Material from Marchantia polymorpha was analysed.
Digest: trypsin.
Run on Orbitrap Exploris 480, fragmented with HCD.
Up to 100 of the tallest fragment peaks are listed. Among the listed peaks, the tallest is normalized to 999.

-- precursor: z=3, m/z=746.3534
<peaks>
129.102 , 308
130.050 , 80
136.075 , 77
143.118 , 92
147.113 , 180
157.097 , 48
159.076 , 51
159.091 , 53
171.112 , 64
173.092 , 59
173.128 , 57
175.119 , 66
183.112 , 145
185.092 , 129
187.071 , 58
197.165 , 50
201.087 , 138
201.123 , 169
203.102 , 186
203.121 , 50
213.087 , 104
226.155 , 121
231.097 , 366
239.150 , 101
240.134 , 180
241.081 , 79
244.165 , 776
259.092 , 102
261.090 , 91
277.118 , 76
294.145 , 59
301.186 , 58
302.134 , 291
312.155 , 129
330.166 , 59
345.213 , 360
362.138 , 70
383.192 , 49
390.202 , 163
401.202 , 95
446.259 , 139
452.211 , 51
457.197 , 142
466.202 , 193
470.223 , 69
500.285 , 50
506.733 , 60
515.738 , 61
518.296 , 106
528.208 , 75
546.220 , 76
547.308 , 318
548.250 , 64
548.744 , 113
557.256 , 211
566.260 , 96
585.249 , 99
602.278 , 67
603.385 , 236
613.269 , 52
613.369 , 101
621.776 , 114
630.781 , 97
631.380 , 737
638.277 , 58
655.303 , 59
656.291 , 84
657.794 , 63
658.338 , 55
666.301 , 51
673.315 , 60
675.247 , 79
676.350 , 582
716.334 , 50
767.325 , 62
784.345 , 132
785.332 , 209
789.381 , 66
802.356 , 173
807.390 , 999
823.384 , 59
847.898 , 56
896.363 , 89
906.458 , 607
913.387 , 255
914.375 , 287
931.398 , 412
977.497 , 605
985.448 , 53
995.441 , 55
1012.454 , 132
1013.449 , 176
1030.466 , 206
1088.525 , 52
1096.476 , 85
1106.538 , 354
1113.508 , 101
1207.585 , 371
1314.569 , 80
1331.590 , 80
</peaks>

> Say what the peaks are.
807.390 y7 | 244.165 y2 | 906.458 y8 | 977.497 y9 | 676.350 y6 | 931.398 b8 | 1207.585 y11 | 231.097 internal TE | 345.213 y3 | 1106.538 y10 | 547.308 y5 | 129.102 y1-H2O | 302.134 internal TEA | 914.375 b8-NH3 | 913.387 b8-H2O | 557.256 b10-H2O 2+ | 785.332 b7-NH3 | 1030.466 b9 | 466.202 b8 2+ | 203.102 internal TT | 240.134 b2-NH3 | 147.113 y1 | 1013.449 b9-NH3 | 802.356 b7 | 201.123 internal VT | 183.112 internal VT-H2O | 457.197 b8-H2O 2+ | 446.259 y4 | 201.087 internal AE | 784.345 b7-H2O | 1012.454 b9-H2O | 185.092 internal TT-H2O | 226.155 y2-H2O | 621.776 b11-H2O 2+ | 213.087 internal TE-H2O | 259.092 internal EE | 1113.508 b10-H2O | 239.150 b2-H2O | 585.249 b5-NH3 | 630.781 b11 2+ | 566.260 b10 2+ | 401.202 internal VTEA | 143.118 internal AV-CO | 261.090 internal ME | 656.291 b6-NH3 | 1331.590 b12 | 1314.569 b12-NH3 | 241.081 internal EE-H2O | 362.138 internal MET | 470.223 b4-NH3 | 602.278 b5 | 789.381 y7-H2O | 171.112 internal AV | 515.738 b9 2+ | 506.733 b9-H2O 2+ | 673.315 b6 | 330.166 y6-NH3 2+ | 655.303 b6-H2O | 173.092 internal AE-CO | 187.071 internal DA | 173.128 internal VT-CO | 658.338 y6-H2O | 1088.525 y10-H2O | 159.076 internal DA-CO | 666.301 b12 2+

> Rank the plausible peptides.
QKTEDAEEVTEAVMETTTPK
Assignment confidence: 99%

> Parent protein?
Uncharacterized protein (AXG93_4486s1110, A0A176W938), residues 451 to 470.

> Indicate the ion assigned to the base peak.
The peak at m/z 807.390 comes from y7, that is, the last 7 residues (METTTPK), charge 1+.

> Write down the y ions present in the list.
y1, y2, y3, y4, y5, y6, y7, y8, y9, y10 and y11.

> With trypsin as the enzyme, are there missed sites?
Missed cleavage count: 1; located after K2.